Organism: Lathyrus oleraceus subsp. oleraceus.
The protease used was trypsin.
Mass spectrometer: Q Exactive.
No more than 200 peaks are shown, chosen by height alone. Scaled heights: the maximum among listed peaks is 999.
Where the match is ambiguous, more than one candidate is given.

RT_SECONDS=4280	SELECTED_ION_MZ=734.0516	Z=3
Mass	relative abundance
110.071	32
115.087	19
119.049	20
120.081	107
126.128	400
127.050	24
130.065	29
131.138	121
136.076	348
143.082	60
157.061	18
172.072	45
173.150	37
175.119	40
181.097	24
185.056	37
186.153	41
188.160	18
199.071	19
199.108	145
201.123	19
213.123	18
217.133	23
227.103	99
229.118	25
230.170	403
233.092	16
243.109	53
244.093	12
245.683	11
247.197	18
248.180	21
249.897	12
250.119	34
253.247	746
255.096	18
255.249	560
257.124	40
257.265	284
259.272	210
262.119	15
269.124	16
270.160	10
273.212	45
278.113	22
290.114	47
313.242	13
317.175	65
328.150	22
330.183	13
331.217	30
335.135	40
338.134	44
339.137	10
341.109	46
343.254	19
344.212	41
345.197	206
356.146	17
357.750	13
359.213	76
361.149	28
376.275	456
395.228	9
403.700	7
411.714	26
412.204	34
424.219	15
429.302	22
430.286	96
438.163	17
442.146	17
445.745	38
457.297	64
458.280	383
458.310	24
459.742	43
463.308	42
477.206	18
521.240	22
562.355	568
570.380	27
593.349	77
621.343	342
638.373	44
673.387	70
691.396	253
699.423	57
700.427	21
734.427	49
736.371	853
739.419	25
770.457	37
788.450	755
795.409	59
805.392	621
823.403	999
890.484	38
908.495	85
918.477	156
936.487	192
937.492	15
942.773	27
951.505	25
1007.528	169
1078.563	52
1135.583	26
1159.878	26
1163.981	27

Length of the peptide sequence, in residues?
It has 15 residues.

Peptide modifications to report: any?
Yes, the peptide bears a TMT 6/10/11-plex tag on the N-terminus and a TMT 6/10/11-plex tag on K15.

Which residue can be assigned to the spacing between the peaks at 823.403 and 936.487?
Gap 113.084: leucine or isoleucine (L/I), residue mass 113.084.

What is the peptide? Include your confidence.
(+229.16)-DLYDSIAAGNYPEWK(+229.16) - very high

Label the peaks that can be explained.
[(115.09, "internal AA-CO"), (126.13, "reporter ion"), (131.14, "reporter ion"), (136.08, "immonium Y"), (143.08, "internal AA"), (172.07, "internal GN"), (199.11, "internal PE-CO"), (201.12, "internal SI"), (227.10, "internal PE"), (230.17, "intact tag"), (243.11, "internal AGN"), (250.12, "internal NY-CO"), (278.11, "internal NY"), (335.14, "internal GNY"), (345.20, "b1"), (376.28, "y1"), (430.29, "a2"), (458.28, "b2"), (562.36, "y2"), (593.35, "a3"), (621.34, "b3"), (673.39, "y3-H2O"), (691.40, "y3"), (736.37, "b4"), (788.45, "y4"), (795.41, "a5"), (805.39, "b5-H2O"), (823.40, "b5"), (908.50, "a6"), (918.48, "b6-H2O"), (936.49, "b6"), (937.49, "b6 M+1"), (951.51, "y5"), (1007.53, "b7"), (1078.56, "b8"), (1135.58, "b9")]